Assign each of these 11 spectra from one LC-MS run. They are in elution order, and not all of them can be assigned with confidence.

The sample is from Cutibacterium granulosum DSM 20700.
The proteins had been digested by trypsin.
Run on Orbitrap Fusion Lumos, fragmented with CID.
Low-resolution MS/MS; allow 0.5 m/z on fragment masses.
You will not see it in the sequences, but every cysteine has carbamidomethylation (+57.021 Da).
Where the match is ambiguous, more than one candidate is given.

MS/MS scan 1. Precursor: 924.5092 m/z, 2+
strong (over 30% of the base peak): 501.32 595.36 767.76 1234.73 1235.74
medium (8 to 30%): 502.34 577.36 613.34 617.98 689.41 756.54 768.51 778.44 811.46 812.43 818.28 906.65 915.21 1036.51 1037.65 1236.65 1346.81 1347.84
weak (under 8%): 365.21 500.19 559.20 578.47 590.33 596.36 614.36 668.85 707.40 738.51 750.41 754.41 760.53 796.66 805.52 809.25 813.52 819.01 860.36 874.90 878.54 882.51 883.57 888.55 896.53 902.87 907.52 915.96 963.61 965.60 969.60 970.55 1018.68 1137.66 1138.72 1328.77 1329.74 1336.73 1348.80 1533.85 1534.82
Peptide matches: {"VLTPTTPPASAPNVPTQR isolated at M+1": 0.98}
Mods: none; Chemical formula: C81H135N23O26; Explained intensity: 72%
Fragment annotation: 501.32 [y4], 502.34 [y4 M+1], 595.36 [b6-H2O], 613.34 [b6], 614.36 [b6 M+1], 617.98 [y12 2+], 767.76 [y15 2+], 811.46 [y7], 812.43 [y7 M+1], 818.28 [y16 2+], 878.54 [b9], 882.51 [y8], 883.57 [y8 M+1], 915.21 [prec-H2O 2+], 965.60 [b10], 969.60 [y9], 970.55 [y9 M+1], 1018.68 [b11-H2O], 1036.51 [b11], 1037.65 [b11 M+1], 1137.66 [y11], 1234.73 [y12], 1235.74 [y12 M+1], 1328.77 [b14-H2O], 1329.74 [b14-NH3], 1346.81 [b14], 1533.85 [y15], 1534.82 [y15 M+1]

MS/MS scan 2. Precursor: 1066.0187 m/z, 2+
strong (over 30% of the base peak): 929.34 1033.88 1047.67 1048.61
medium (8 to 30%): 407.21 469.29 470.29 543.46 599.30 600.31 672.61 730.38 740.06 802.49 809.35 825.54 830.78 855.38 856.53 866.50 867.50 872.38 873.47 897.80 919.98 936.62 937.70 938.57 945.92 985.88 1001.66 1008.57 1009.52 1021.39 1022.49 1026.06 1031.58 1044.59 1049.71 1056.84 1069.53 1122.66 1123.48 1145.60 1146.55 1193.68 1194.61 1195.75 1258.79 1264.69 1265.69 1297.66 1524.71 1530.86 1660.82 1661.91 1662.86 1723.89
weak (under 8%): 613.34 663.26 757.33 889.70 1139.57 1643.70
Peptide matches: {"SGEPVSAEDLHAAGAMTVIM[+15.9949]K isolated at M+1": 0.85, "SGEPVSAEDLHAAGAM[+15.9949]TVIMK isolated at M+1": 0.15}
Mods: oxidation on M20; Chemical formula: C89H148N24O32S2; Explained intensity: 32%
Fragment annotation (first sequence): 407.21 [y3], 470.29 [b5], 600.31 [a7], 757.33 [b8], 866.50 [y8], 872.38 [b9], 873.47 [b9 M+1], 929.34 [y18 2+], 937.70 [y9], 938.57 [y9 M+1], 1008.57 [y10], 1009.52 [y10 M+1], 1056.84 [prec-H2O 2+], 1122.66 [b11], 1123.48 [b11 M+1], 1145.60 [y11], 1146.55 [y11 M+1], 1193.68 [b12], 1258.79 [y12], 1264.69 [b13], 1660.82 [y16], 1723.89 [b18]

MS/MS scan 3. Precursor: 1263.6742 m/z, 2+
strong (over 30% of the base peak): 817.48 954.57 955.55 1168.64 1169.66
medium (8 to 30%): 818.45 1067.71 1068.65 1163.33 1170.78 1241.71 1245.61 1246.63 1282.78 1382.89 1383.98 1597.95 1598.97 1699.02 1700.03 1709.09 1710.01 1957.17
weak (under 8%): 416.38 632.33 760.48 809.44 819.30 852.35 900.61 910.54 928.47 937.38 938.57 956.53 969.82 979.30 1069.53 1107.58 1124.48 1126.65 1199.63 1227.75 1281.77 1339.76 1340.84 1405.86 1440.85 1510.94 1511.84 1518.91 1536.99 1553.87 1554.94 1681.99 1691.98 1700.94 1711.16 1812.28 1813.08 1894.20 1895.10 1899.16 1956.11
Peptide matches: {"VTAGQLGSLTSQTITIHGQSEQIR isolated at M+1": 0.99}
Mods: none; Chemical formula: C106H181N33O38; Explained intensity: 71%
Fragment annotation: 416.38 [y3], 632.33 [y5], 760.48 [y6], 809.44 [b9-H2O], 817.48 [y7], 818.45 [y7 M+1], 900.61 [a10], 910.54 [b10-H2O], 954.57 [y8], 955.55 [y8 M+1], 1067.71 [y9], 1126.65 [b12-NH3], 1163.33 [y22 2+], 1168.64 [y10], 1169.66 [y10 M+1], 1227.75 [b13-NH3], 1281.77 [y11], 1339.76 [b14-H2O], 1382.89 [y12], 1383.98 [y12 M+1], 1440.85 [b15-H2O], 1510.94 [y13], 1511.84 [y13 M+1], 1553.87 [b16-H2O], 1554.94 [b16-NH3], 1597.95 [y14], 1598.97 [y14 M+1], 1681.99 [y15-NH3], 1691.98 [b17-NH3], 1699.02 [y15], 1709.09 [b17], 1894.20 [b19], 1895.10 [b19 M+1], 1899.16 [y17], 1956.11 [y18]

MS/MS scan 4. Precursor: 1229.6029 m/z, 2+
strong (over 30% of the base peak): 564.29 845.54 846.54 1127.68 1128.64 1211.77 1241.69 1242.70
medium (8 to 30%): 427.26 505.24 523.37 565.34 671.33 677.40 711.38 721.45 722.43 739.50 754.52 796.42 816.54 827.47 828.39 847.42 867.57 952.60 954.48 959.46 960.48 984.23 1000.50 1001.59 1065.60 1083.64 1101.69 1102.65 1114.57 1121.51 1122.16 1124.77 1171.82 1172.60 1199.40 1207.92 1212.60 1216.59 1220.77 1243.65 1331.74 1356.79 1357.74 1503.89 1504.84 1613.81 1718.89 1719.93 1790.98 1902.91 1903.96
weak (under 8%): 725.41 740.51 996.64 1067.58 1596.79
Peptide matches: {"DTPGAILASQFDN[+0.9840]PANPAIHHDR": 0.70, "DTPGAILASQFDNPAN[+0.9840]PAIHHDR": 0.20}
Fragment annotation (first sequence): 427.26 [y3], 564.29 [y4], 565.34 [y4 M+1], 677.40 [y5], 721.45 [b8-H2O], 739.50 [b8], 740.51 [b8 M+1], 827.47 [y7-H2O], 845.54 [y7], 846.54 [y7 M+1], 952.60 [y17 2+], 954.48 [b10], 959.46 [y8], 960.48 [y8 M+1], 1083.64 [b11-H2O], 1101.69 [b11], 1102.65 [b11 M+1], 1127.68 [y10], 1216.59 [b12], 1220.77 [prec-H2O 2+], 1242.70 [y11], 1243.65 [y11 M+1], 1331.74 [b13], 1357.74 [y12], 1504.84 [y13], 1596.79 [b16-NH3], 1613.81 [b16], 1719.93 [y15], 1790.98 [y16], 1903.96 [y17]

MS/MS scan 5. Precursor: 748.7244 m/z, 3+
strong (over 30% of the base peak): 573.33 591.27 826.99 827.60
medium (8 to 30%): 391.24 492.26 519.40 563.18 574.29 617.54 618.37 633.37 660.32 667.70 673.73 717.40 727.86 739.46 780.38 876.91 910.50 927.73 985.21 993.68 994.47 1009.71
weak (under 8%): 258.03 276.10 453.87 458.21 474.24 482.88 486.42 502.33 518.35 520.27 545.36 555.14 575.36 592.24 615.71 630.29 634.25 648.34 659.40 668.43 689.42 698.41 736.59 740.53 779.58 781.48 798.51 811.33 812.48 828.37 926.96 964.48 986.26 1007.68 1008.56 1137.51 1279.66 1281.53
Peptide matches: {"AGFDTVGYVVAQAPEHVVANAK isolated at M+1": 0.60, "AGFDTVGYVVAQ[+0.9840]APEHVVANAK": 0.30}
Fragment annotation (first sequence): 276.10 [b3], 391.24 [b4], 474.24 [b5-H2O], 482.88 [y9 2+], 492.26 [b5], 502.33 [y5], 518.35 [y10 2+], 573.33 [b6-H2O or y11-H2O 2+], 591.27 [b6], 592.24 [b6 M+1], 630.29 [b7-H2O], 648.34 [b7], 667.70 [y13 2+], 798.51 [y15 2+], 811.33 [b8], 826.99 [y16 2+], 876.91 [y17 2+], 910.50 [b9], 964.48 [y9], 1279.66 [b13]

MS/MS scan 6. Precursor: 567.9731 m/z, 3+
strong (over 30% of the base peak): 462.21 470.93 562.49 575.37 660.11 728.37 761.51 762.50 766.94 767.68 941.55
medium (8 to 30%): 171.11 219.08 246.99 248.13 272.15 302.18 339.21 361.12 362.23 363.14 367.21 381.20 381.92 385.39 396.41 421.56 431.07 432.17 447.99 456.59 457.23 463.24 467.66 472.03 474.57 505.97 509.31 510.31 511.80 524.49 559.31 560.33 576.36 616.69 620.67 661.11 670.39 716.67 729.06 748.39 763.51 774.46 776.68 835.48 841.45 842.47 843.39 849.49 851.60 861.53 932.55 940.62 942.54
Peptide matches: {"DMGKLPQAVWIVDTK isolated at M+1": 0.75, "DMGKLPQ[+0.9840]AVWIVDTK": 0.20}
Fragment annotation (first sequence): 219.08 [a2], 246.99 [b2], 248.13 [y2], 363.14 [y3], 421.56 [b8 2+], 431.07 [y7 2+], 462.21 [y4], 470.93 [b9 2+], 575.37 [y5], 576.36 [y5 M+1], 620.67 [b11 2+], 728.37 [y13 2+], 761.51 [y6], 841.45 [b8], 940.62 [b9]

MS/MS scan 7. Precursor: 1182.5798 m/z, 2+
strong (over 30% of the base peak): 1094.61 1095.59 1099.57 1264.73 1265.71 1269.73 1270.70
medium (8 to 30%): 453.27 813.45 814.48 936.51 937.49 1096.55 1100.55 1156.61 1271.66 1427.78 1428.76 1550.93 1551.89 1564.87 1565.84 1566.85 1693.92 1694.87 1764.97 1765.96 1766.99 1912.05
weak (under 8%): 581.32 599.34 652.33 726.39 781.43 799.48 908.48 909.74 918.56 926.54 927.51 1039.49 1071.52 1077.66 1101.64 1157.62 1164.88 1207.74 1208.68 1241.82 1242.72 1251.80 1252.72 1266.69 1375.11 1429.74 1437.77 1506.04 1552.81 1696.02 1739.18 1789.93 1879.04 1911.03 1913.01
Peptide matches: {"GTQAGAIAEHYGIPAISTGDMFR isolated at M+1": 0.99}
Mods: none; Chemical formula: C103H159N29O33S; Explained intensity: 76%
Fragment annotation: 453.27 [y3], 581.32 [b7-H2O], 599.34 [b7], 652.33 [b8-H2O], 726.39 [y6], 781.43 [b9-H2O], 799.48 [b9], 813.45 [y7], 814.48 [y7 M+1], 918.56 [b10-H2O], 926.54 [y8], 936.51 [b10], 937.49 [b10 M+1], 1071.52 [a11], 1077.66 [y10-NH3], 1094.61 [y10], 1095.59 [y10 M+1], 1099.57 [b11], 1100.55 [b11 M+1], 1156.61 [b12], 1157.62 [b12 M+1], 1207.74 [y11], 1208.68 [y11 M+1], 1251.80 [b13-H2O], 1252.72 [b13-NH3], 1264.73 [y12], 1269.73 [b13], 1270.70 [b13 M+1], 1427.78 [y13], 1428.76 [y13 M+1], 1437.77 [b15], 1550.93 [b16], 1551.89 [b16 M+1], 1564.87 [y14], 1693.92 [y15], 1694.87 [y15 M+1], 1764.97 [y16], 1765.96 [y16 M+1], 1911.03 [b20]

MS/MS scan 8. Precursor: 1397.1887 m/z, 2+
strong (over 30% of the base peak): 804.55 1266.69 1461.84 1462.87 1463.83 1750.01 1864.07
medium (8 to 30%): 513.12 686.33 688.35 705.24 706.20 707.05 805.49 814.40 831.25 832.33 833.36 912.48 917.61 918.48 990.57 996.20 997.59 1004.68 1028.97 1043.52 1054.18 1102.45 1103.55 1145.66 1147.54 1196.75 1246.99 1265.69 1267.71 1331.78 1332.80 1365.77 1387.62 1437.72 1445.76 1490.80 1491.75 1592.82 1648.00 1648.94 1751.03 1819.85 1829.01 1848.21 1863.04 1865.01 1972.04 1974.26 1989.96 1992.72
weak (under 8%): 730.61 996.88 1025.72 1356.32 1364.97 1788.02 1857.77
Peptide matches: {"ETAVVWDKNTGEPVYN[+0.9840]AIVWQDTR isolated at M+1": 0.65, "ETAVVWDKNTGEPVYNAIVWQ[+0.9840]DTR isolated at M+1": 0.25}
Fragment annotation (first sequence): 686.33 [b6], 688.35 [y5-NH3], 804.55 [y6], 805.49 [y6 M+1], 912.48 [b8-NH3], 917.61 [y7], 996.88 [y17 2+], 1025.72 [b9-H2O], 1043.52 [b9], 1054.18 [y18 2+], 1103.55 [y9], 1196.75 [y20 2+], 1266.69 [y10], 1267.71 [y10 M+1], 1365.77 [y11], 1387.62 [prec-H2O 2+], 1462.87 [y12], 1463.83 [y12 M+1], 1648.94 [y14], 1750.01 [y15], 1751.03 [y15 M+1], 1788.02 [b16-NH3], 1864.07 [y16], 1865.01 [y16 M+1], 1972.04 [b18-NH3]

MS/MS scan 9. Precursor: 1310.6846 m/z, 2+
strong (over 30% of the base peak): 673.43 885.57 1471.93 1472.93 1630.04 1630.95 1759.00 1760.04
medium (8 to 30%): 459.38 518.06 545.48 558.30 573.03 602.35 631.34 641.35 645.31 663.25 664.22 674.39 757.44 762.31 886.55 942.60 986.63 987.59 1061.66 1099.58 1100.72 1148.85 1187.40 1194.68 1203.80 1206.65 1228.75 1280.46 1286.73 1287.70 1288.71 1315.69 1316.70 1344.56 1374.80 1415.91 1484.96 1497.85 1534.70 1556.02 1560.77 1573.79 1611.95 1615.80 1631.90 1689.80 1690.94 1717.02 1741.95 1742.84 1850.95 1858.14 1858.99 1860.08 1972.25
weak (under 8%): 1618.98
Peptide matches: {"VDASYILVEGTGVSELTPDALADRK isolated at M+1": 0.90}
Mods: none; Chemical formula: C114H187N29O41; Explained intensity: 66%
Fragment annotation: 602.35 [y5], 631.34 [b6-H2O], 673.43 [y6], 674.39 [y6 M+1], 762.31 [b7], 885.57 [y8], 886.55 [y8 M+1], 986.63 [y9], 987.59 [y9 M+1], 1099.58 [y10], 1148.85 [b11], 1228.75 [y11], 1286.73 [b13-H2O], 1287.70 [b13-H2O M+1], 1315.69 [y12], 1316.70 [y12 M+1], 1471.93 [y14], 1472.93 [y14 M+1], 1611.95 [y16-H2O], 1615.80 [b16-H2O], 1630.04 [y16], 1630.95 [y16 M+1], 1717.02 [b17-H2O], 1741.95 [y17-NH3], 1742.84 [y17-NH3 M+1], 1759.00 [y17], 1760.04 [y17 M+1], 1858.14 [y18], 1858.99 [y18 M+1]

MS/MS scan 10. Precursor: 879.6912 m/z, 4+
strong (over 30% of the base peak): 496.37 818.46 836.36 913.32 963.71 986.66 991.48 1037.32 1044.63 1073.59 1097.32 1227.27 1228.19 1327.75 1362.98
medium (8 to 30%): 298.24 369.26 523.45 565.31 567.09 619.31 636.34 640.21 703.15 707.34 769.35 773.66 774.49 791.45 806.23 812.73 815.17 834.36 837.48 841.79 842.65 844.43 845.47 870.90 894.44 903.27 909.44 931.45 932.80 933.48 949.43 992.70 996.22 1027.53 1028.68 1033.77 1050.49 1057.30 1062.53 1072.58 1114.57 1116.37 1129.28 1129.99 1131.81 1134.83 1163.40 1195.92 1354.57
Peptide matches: {"LIASENYASLPVLATM[+15.9949]GTWFSDKYAEGTIGHR isolated at M+1": 0.98}
Mods: oxidation on M16; Chemical formula: C158H240N40O49S; Explained intensity: 51%
Fragment annotation: 298.24 [b3], 369.26 [y3], 496.37 [b5-H2O], 565.31 [y5-H2O], 640.21 [y6], 769.35 [y7], 791.45 [b7], 818.46 [y22 3+], 844.43 [b8-H2O], 913.32 [y16 2+], 931.45 [b9-H2O], 949.43 [b9], 986.66 [y17 2+], 1037.32 [y18 2+], 1044.63 [b10-H2O or y28 3+], 1062.53 [b10], 1072.58 [y19 2+], 1073.59 [y29 3+], 1097.32 [y30 3+], 1114.57 [y10-NH3 or b31 3+], 1129.28 [y20 2+], 1134.83 [y31 3+ or b21 2+], 1227.27 [y22 2+], 1362.98 [y25 2+]

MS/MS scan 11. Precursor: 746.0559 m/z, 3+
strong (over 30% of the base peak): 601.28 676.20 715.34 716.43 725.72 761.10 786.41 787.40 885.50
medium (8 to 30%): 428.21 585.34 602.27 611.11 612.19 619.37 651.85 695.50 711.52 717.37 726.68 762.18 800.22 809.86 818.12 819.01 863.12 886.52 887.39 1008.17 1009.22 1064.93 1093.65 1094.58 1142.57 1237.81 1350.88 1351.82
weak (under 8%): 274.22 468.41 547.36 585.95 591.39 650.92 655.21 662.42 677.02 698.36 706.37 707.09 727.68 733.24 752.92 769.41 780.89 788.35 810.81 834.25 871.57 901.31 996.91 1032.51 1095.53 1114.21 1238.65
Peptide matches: {"MLADALEHLVSGIVANPDDVR isolated at M+1": 0.90}
Mods: none; Chemical formula: C96H159N27O32S; Explained intensity: 65%
Fragment annotation: 274.22 [y2], 547.36 [b10 2+], 601.28 [y5], 602.27 [y5 M+1], 619.37 [b12 2+], 676.20 [b13 2+], 698.36 [y6-NH3], 715.34 [y6], 716.43 [y6 M+1], 725.72 [b14 2+], 761.10 [b15 2+], 769.41 [y7-NH3], 786.41 [y7], 787.40 [y7 M+1], 818.12 [b16 2+], 885.50 [y8], 886.52 [y8 M+1], 1093.65 [b10], 1094.58 [b10 M+1], 1142.57 [y11], 1237.81 [b12], 1238.65 [b12 M+1], 1350.88 [b13], 1351.82 [b13 M+1]